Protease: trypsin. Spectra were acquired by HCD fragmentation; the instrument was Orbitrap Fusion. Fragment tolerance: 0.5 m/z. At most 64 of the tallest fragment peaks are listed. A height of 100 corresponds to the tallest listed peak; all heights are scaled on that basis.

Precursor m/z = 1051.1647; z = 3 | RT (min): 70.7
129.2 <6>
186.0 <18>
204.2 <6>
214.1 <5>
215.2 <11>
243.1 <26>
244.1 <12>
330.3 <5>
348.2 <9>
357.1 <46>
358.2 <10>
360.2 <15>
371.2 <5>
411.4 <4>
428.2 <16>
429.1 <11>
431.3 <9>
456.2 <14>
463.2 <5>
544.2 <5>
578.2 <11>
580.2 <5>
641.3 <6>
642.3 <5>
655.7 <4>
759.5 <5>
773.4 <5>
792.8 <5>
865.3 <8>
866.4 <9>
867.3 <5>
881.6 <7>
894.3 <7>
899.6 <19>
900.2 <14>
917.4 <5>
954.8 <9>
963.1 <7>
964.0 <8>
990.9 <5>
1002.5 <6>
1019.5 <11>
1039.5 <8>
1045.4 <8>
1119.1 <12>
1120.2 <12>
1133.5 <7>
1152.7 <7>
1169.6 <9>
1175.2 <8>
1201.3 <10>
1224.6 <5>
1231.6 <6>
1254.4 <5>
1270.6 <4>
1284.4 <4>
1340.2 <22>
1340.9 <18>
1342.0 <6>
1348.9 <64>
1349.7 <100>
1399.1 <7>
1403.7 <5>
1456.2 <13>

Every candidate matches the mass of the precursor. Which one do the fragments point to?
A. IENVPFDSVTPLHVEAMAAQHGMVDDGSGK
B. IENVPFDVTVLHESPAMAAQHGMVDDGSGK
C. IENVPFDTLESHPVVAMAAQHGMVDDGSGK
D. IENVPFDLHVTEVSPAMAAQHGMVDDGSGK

Answer B: IENVPFDVTVLHESPAMAAQHGMVDDGSGK.

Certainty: secure
Marked peaks: y1-H2O+ at 129.2 | y2+ at 204.2 | a2+ at 215.2 | b2+ at 243.1 | y4+ at 348.2 | b3+ at 357.1 | b3+ iso1 at 358.2 | a4+ at 428.2 | b4+ at 456.2 | y5+ at 463.2 | y6+ at 578.2 | y9+ at 865.3 | b16-NH3++ or b16-H2O++ at 866.4 | y18++ at 894.3 | y26+++ at 899.6 | y19++ at 963.1 | y20++ at 1019.5 | y26++ at 1348.9 | y14+ at 1403.7